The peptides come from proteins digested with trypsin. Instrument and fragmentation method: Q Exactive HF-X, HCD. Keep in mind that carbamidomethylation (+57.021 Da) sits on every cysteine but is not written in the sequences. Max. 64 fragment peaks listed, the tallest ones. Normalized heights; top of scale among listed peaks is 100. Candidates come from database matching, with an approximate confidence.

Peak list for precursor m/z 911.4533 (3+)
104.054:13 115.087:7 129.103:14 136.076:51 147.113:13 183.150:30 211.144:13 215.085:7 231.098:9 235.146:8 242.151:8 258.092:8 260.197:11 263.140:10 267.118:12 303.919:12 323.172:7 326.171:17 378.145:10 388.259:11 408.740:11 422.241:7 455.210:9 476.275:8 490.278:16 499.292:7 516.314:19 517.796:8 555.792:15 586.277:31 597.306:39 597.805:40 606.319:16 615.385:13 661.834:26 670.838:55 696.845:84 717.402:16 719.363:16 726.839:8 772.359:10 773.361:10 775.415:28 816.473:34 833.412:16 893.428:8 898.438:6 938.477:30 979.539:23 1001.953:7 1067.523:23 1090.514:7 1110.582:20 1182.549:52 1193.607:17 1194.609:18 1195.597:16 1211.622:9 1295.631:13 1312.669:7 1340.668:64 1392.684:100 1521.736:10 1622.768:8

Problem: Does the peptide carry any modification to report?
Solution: No.

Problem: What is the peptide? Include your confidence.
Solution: {"KRGFEVVYMTEPIDEYCVQQLK": "99%"}

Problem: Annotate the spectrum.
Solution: imm M 104.054; y1-H2O 129.103; imm Y 136.076; y1 147.113; int. PI-CO 183.150; int. PI 211.144; int. TE 231.098; int. VY-CO 235.146; int. QL 242.151; y2 260.197; int. VY 263.140; int. PID 326.171; y3 388.259; b7++ 408.740; b8++ 490.278; y4-NH3 499.292; y4 516.314; b9++ 555.792; b10-H2O++ 597.306; b10-NH3++ 597.805; b10++ 606.319; y5 615.385; b11-H2O++ 661.834; b11++ 670.838; y11++ 696.845; b6 717.402; b12++ 719.363; y6 775.415; b7 816.473; b14++ 833.412; y7 938.477; b8 979.539; y8 1067.523; b9 1110.582; y9 1182.549; b10-H2O 1193.607; b10-NH3 1194.609; b10 1211.622; y10 1295.631; a11 1312.669; b11 1340.668; y11 1392.684; y12 1521.736; y13 1622.768